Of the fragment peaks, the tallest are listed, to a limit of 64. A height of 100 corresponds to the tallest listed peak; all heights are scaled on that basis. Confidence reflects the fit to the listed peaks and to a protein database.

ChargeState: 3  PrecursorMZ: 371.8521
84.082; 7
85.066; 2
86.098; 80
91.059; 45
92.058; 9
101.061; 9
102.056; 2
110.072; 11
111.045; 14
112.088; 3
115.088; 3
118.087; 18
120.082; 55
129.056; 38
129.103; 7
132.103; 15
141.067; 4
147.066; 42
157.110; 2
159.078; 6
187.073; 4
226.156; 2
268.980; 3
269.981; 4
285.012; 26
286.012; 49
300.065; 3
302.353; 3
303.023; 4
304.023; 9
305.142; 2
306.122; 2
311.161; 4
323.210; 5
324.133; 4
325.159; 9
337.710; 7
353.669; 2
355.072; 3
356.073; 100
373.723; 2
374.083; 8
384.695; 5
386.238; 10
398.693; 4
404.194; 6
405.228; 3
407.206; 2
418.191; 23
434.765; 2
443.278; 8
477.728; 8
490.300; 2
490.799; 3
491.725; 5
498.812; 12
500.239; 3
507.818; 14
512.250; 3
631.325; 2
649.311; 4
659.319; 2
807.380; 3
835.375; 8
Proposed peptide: GEHERPEFI [firm, 99%]
Modified residues: none | Molecular formula: C49H72N14O16 | Precursor error: +8.4 ppm | Bond coverage: 6 of 8 | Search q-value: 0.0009 | Source protein: Cytochrome c oxidase subunit 6A1, mitochondrial (COX6A1, P12074) | Organism: Homo sapiens | Observed mass: 1112.534 Da | Residues the ladder does not order: G1-E2, E4-R5
Ions assigned:
- 86.098: imm. L/I
- 102.056: imm. E
- 110.072: imm. H
- 112.088: imm. R-NH3
- 120.082: imm. F
- 132.103: y1
- 159.078: a2
- 187.073: b2
- 305.142: b5^2+
- 306.122: b3-H2O
- 324.133: b3
- 353.669: b6^2+
- 418.191: b7^2+
- 491.725: b8^2+
- 512.250: internal-ERPE
- 807.380: a7
- 835.375: b7

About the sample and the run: Biological source: Homo sapiens. Recorded for this sample: strain: HAP1; material: cultured cells; extract: HLA class I immunopeptides (W6/32 immunoprecipitation). The peptides went into the measurement without being digested by a protease. Fragment spectra were generated by HCD and measured on Q Exactive HF.